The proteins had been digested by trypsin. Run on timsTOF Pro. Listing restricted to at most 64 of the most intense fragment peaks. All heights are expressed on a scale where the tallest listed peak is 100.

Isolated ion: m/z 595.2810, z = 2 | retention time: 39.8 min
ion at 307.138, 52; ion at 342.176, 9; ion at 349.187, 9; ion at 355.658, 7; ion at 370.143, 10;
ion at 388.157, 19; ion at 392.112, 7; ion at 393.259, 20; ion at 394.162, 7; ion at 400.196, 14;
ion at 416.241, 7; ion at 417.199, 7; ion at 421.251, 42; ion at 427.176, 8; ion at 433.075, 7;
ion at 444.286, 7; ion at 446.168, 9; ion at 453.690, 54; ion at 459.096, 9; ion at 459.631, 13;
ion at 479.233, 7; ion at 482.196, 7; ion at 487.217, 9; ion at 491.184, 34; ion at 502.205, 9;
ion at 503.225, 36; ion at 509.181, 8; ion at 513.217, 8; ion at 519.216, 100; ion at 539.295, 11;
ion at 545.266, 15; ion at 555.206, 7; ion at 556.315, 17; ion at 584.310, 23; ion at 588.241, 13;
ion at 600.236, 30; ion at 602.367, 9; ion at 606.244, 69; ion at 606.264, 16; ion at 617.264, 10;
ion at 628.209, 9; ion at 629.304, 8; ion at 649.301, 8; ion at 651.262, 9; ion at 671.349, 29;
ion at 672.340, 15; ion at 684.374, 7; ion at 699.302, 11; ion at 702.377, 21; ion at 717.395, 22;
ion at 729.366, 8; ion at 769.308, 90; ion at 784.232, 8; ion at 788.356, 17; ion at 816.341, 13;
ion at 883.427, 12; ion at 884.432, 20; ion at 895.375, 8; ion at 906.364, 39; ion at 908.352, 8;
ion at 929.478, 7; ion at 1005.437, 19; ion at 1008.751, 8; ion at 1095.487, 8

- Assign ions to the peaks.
  519.22,y4
769.31,y6
453.69,y7^2+
307.14,y2
421.25,b4
906.36,y7
503.23,y8^2+
671.35,b6
584.31,b5
393.26,a4
1005.44,y8
388.16,internal HYS
556.32,a5
606.26,y5
400.20,internal VHY
588.24,y5-18
883.43,b8
502.21,y4-17
513.22,b9-18^2+

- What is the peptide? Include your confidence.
  AIVHYSPDC[+57.0215]K (0.99)

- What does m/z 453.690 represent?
  Identity of m/z 453.690: y7^2+ - the last 7 residues (HYSPDCK), charge 2+.

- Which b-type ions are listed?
  b4, b5, b6 and b8.

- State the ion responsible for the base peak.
  m/z: 519.216 | Ion: y4 | Description: the last 4 residues (PDCK), charge 1+

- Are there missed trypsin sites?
  No, none.